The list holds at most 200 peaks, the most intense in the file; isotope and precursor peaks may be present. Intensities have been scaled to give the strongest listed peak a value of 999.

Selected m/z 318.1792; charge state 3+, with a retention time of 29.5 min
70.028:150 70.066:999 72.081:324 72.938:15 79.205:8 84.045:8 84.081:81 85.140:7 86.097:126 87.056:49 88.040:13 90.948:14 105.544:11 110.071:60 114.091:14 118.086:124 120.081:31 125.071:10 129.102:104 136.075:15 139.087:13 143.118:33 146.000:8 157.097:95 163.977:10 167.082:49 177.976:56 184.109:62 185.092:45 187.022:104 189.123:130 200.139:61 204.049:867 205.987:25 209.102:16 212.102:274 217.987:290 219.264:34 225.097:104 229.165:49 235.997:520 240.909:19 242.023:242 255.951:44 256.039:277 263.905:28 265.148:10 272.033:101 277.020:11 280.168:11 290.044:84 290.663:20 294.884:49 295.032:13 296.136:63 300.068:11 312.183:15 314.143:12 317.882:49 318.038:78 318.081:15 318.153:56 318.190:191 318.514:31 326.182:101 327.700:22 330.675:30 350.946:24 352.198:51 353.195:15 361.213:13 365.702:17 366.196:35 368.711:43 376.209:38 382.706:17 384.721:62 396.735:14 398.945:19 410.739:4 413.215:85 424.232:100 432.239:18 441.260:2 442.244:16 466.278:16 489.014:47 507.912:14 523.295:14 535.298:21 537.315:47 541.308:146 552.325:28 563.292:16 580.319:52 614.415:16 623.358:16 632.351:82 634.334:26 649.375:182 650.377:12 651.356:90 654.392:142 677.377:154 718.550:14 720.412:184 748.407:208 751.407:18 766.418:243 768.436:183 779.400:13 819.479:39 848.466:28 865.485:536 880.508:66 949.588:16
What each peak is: 70.066 -> imm(P), 72.081 -> imm(V), 84.081 -> imm(K-NH3), 86.097 -> imm(L/I), 87.056 -> imm(N), 110.071 -> imm(H), 118.086 -> y1, 157.097 -> a2, 167.082 -> b2-H2O, 185.092 -> b2, 189.123 -> y2, 296.136 -> int. SHA, 326.182 -> y3, 327.700 -> y6(2+), 353.195 -> int. KSH, 376.209 -> y7-NH3(2+), 382.706 -> b7(2+), 384.721 -> y7(2+), 413.215 -> y4, 424.232 -> int. KSHA, 466.278 -> int. LKSH, 541.308 -> y5, 654.392 -> y6, 751.407 -> y7-NH3, 768.436 -> y7, 848.466 -> y8-NH3, 865.485 -> y8
Top hit: SPNLKSHAV (confident, 99%)
PTMs: none; Error: +2.1 ppm; Explained intensity: 37%; From protein: Protein FAM91A1 (FAM91A1, Q658Y4); Residues: 396-404

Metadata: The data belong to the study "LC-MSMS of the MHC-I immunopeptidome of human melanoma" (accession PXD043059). The sample under study is from Homo sapiens. Sample details: extract: MHC class I immunoprecipitated peptides. Was there a digestion step? No, the peptides were measured without protease treatment. The data come from orbitrap.